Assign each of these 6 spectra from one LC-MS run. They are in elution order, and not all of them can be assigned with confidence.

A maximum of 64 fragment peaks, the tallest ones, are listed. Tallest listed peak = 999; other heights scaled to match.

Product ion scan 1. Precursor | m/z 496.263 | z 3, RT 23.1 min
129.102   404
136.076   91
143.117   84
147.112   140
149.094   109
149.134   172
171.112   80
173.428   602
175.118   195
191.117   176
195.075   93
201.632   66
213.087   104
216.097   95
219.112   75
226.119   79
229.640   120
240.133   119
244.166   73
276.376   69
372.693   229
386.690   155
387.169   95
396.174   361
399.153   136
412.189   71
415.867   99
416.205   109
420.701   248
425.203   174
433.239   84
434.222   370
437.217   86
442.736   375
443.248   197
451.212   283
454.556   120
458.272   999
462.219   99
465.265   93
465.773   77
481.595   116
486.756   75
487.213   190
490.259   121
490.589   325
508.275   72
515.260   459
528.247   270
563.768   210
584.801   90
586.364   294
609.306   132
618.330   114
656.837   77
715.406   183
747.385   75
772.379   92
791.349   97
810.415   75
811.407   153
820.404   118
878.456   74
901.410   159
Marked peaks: 175.118 y1, 458.272 y4, 229.640 y4(2+), 586.364 y5, 715.406 y6, 878.456 y7, 508.275 y8(2+), 609.306 b4, 772.379 b5, 386.690 b5(2+), 901.410 b6, 451.212 b6(2+), 515.260 b7(2+), 656.837 b10(2+), 490.259 parent-18(3+), 490.589 parent-17(3+), 136.076 immonium Y
Top candidate: K[Carboxymethyl]REHYEKPSVR
Assignment confidence: long shot, 30%
Runners-up: none

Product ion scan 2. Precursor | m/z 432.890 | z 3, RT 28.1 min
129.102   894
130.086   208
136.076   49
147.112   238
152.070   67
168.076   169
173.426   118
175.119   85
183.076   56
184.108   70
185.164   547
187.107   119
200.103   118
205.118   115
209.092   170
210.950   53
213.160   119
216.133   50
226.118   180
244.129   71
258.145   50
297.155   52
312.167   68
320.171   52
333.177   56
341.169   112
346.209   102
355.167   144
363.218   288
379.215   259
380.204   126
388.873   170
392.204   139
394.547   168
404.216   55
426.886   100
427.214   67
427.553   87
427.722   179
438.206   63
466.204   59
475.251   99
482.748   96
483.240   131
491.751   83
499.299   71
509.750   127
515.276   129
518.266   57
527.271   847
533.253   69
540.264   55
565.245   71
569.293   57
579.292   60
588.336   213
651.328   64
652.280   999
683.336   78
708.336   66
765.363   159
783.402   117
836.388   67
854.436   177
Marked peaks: no assignments
Top candidate: no confident match

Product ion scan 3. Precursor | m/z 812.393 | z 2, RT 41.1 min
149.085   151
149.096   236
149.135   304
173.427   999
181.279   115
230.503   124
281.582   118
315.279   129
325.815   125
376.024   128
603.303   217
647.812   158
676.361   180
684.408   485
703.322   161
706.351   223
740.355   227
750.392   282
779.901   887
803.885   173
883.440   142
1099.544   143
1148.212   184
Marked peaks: 883.440 y7, 603.303 b5, 740.355 b6, 703.322 b11(2+)
Top candidate: M[Oxidation]REGIHPNYYQAK selected as M+1
Assignment confidence: likely, 75%
Runners-up: none

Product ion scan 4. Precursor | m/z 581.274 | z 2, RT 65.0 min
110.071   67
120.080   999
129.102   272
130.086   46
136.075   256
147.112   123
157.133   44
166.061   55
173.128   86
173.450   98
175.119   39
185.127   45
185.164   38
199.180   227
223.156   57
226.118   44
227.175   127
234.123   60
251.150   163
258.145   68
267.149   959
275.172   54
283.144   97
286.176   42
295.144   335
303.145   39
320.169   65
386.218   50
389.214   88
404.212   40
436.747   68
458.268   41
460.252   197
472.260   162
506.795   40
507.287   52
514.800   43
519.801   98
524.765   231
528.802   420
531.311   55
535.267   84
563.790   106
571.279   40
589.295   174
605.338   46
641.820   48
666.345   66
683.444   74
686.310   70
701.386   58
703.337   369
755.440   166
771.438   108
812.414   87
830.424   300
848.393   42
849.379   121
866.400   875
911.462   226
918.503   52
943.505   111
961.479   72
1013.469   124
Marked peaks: 147.112 y1, 275.172 y2, 389.214 y3, 460.252 y4, 589.295 y5, 703.337 y6, 866.400 y7, 1013.469 y8, 295.144 b2, 129.102 y1-18, 130.086 y1-17, 258.145 y2-17, 571.279 y5-18, 686.310 y6-17, 848.393 y7-18, 849.379 y7-17, 267.149 a2, 120.080 immonium F, 136.075 immonium Y
Top candidate: FFYNEANQK selected as M+1
Assignment confidence: near certain, 99%
Runners-up: none

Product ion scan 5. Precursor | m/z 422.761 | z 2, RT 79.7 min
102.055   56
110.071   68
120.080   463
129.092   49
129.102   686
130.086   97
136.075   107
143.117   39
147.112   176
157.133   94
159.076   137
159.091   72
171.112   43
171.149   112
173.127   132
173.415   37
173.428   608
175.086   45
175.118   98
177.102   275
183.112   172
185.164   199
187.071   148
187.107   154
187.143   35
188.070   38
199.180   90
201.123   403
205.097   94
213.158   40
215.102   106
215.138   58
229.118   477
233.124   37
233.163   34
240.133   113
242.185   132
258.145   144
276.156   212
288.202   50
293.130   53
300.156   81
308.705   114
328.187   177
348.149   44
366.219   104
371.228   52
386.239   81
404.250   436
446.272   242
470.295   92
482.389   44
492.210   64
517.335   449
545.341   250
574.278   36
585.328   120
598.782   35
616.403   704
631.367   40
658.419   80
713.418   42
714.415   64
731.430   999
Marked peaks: 147.112 y1, 517.335 y4, 616.403 y5, 308.705 y5(2+), 731.430 y6, 366.219 y6(2+), 229.118 b2, 328.187 b3, 585.328 b5, 129.102 y1-18, 130.086 y1-17, 242.185 y2-18, 713.418 y6-18, 201.123 a2, 371.228 internal EKI, 470.295 internal VEKI, 102.055 immonium E
Top candidate: IDVEKIK
Assignment confidence: toss-up, 60%
Runners-up: LDIKVEK - long shot, 10%
The fragments do not clearly separate these candidates.

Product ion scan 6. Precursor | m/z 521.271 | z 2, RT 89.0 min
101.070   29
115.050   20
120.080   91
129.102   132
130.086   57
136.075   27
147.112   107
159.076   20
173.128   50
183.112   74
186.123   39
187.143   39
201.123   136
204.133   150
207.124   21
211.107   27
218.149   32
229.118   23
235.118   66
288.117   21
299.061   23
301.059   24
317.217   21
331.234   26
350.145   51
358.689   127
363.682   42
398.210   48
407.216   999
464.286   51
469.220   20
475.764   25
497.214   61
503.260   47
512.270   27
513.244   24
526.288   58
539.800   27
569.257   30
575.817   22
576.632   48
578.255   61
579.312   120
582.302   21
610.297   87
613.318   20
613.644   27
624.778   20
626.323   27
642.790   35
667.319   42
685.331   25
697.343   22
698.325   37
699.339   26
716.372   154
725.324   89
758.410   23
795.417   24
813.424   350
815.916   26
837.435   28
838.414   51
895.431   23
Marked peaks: 147.112 y1, 204.133 y2, 317.217 y3, 464.286 y4, 579.312 y5, 716.372 y6, 358.689 y6(2+), 813.424 y7, 407.216 y7(2+), 229.118 b2, 578.255 b5, 725.324 b6, 838.414 b7, 895.431 b8, 129.102 y1-18, 130.086 y1-17, 186.123 y2-18, 699.339 y6-17, 795.417 y7-18, 398.210 y7-18(2+), 211.107 b2-18, 201.123 a2, 512.270 parent-18(2+), 207.124 internal PH-28, 235.118 internal PH, 350.145 internal PHD, 497.214 internal PHDF, 513.244 internal HDFI, 610.297 internal PHDFI, 667.319 internal PHDFIG, 120.080 immonium F
Top candidate: [Formyl]-SIPHDFIGK
Assignment confidence: toss-up, 45%
Runners-up: S[Formyl]IPHDFIGK - toss-up, 40%
Too few site-determining ions to place the modification firmly.

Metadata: Experimental condition: material: cell lysate; treatment: vehicle (DMSO); time: 4 h. Proteins were digested with trypsin. Instrument of acquisition: Orbitrap Fusion.